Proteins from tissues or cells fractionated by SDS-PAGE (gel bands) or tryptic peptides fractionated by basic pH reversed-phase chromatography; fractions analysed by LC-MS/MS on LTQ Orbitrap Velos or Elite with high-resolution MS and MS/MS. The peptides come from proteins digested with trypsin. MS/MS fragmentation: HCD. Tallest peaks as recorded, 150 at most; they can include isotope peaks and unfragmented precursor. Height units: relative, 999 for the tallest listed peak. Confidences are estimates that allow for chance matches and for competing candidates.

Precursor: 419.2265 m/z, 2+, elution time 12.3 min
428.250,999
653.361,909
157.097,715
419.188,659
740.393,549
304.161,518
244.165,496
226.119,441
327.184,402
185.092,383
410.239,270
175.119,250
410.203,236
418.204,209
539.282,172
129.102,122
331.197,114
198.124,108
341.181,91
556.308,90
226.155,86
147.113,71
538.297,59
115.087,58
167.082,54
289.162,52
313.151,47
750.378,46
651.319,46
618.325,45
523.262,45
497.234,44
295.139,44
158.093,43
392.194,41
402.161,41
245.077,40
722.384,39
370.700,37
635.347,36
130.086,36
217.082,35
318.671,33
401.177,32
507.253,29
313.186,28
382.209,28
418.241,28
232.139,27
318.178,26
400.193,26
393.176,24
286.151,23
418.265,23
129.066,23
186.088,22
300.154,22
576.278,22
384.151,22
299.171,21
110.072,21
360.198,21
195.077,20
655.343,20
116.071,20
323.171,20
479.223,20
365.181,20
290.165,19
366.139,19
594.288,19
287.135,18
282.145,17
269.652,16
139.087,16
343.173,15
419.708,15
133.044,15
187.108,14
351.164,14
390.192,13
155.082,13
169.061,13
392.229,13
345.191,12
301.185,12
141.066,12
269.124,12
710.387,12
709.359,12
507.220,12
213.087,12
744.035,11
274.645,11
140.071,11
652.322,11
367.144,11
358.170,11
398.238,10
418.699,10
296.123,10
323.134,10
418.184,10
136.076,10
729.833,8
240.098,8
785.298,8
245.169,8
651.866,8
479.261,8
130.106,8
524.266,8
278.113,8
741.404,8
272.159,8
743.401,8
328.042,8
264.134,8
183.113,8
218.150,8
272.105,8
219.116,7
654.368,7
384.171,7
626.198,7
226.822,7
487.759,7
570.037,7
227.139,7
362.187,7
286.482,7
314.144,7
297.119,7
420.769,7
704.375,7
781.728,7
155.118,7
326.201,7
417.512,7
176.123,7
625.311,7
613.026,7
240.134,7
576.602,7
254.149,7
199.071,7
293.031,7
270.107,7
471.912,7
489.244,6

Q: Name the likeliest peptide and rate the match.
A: PSPQPSPK (almost certain, 99%)

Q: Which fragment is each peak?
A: 129.102: y1-H2O, 130.086: y1-NH3, 130.106: y1-H2O iso1, 147.113: y1, 157.097: a2, 167.082: b2-H2O, 185.092: b2, 198.124: int. PQ-CO, 226.119: int. PQ, 226.155: y2-H2O, 227.139: y2-NH3, 244.165: y2, 245.169: y2 iso1, 254.149: a3, 264.134: b3-H2O, 269.652: y5-H2O++, 282.145: b3, 295.139: int. SPQ-H2O, 313.151: int. SPQ, 313.186: y3-H2O, 318.178: y6-H2O++, 318.671: y6-NH3++, 323.171: int. PQP, 327.184: y6++, 331.197: y3, 362.187: y7-NH3++, 370.700: y7++, 382.209: a4, 392.194: b4-H2O, 393.176: b4-NH3, 410.203: b4, 410.239: y4-H2O, 428.250: y4, 479.261: a5, 489.244: b5-H2O, 507.253: b5, 538.297: y5-H2O, 539.282: y5-NH3, 556.308: y5, 576.278: b6-H2O, 594.288: b6, 635.347: y6-H2O, 653.361: y6, 654.368: y6 iso1, 722.384: y7-H2O, 740.393: y7

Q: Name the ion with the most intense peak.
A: m/z: 428.250 | Ion: y4 | Description: the last 4 residues (PSPK), charge 1+

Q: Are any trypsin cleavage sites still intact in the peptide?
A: No, none.